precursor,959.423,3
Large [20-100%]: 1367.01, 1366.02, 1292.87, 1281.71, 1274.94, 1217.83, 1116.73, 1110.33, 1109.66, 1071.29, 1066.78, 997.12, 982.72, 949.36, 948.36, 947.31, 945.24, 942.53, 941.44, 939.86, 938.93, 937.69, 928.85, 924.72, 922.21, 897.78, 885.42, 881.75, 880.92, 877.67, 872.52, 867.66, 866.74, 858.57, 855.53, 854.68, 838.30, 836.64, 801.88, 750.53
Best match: HTEALNAVTEFLEM[Oxidation]GTYSQW[Dioxidation]DEEK
Estimated confidence: long shot
Runners-up: none close
Peak identities:
836.64  b8
866.74  y6
867.66  y6+i
937.69  b9
997.12  b18-18^2
1066.78  b10
1116.73  y8
1217.83  y9
1274.94  y10
1366.02  b23^2

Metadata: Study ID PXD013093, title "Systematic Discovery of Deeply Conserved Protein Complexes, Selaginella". Sample origin: Selaginella moellendorffii. Native extract in Tris/NaCl/NP40 buffer; SEC or triple-column ion exchange (PolyWax, PolyWax, PolyCAT) HPLC fractionation; SP3 or ultrafiltration buffer exchange, reduction/alkylation, trypsin digest, C18 desalting; 75 min data-dependent LC-MS/MS on Orbitrap Fusion/Lumos. Sample conditions: run type: fraction series; material: green tissue; extract: native protein extract, size exclusion chromatography; fraction: SEC fraction 03. Digestion protease: trypsin. Analysis was carried out on Orbitrap Fusion Lumos. MS2 resolution: low (0.5 m/z tolerance).